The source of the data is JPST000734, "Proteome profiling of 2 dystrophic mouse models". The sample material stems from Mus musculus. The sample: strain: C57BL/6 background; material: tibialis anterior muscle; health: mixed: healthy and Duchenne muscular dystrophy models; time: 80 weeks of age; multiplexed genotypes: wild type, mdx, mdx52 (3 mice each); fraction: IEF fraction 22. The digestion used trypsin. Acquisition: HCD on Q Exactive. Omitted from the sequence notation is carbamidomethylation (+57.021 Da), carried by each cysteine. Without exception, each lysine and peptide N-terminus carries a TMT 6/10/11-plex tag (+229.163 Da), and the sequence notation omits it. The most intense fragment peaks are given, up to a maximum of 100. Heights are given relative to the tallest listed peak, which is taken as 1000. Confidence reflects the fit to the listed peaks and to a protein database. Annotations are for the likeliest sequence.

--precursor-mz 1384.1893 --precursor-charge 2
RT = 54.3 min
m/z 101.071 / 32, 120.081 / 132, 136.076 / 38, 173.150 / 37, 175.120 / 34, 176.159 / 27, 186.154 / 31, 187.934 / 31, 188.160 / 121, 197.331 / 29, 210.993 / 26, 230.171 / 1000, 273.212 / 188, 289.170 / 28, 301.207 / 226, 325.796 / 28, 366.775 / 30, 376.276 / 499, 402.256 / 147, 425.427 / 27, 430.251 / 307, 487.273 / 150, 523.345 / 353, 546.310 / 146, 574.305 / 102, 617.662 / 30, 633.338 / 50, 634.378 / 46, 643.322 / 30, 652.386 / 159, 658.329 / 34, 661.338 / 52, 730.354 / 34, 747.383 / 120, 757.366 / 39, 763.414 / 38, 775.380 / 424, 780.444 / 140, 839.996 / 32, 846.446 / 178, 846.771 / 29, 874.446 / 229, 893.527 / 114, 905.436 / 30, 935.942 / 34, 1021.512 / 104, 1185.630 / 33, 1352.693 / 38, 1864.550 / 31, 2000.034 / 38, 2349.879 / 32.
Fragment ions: 101.071 [imm(Q)]; 120.081 [imm(F)]; 230.171 [cleaved tag]; 273.212 [a1]; 301.207 [b1]; 376.276 [y1]; 402.256 [a2]; 430.251 [b2]; 487.273 [b3]; 523.345 [y2]; 546.310 [a4]; 574.305 [b4]; 633.338 [a5]; 634.378 [y3-18]; 643.322 [b5-18]; 652.386 [y3]; 661.338 [b5]; 747.383 [a6]; 757.366 [b6-18]; 763.414 [y4-17]; 775.380 [b6]; 780.444 [y4]; 846.446 [a7]; 874.446 [b7]; 893.527 [y5]; 1021.512 [b8]
ID: AEGSSNVFSM(ox)FDQTQIQEFK
Confidence: very strong, 99%
Molecular formula: C116[13C]8H189N27[15N]2O40S
Monoisotopic mass: 2766.3576 Da
Bonds covered: 13 of 19
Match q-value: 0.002
Protein: Myosin regulatory light chain 11 (Myl11, P97457)
Position in protein: 12-31
Protein's organism: Mus musculus
Measured neutral mass: 2766.364 Da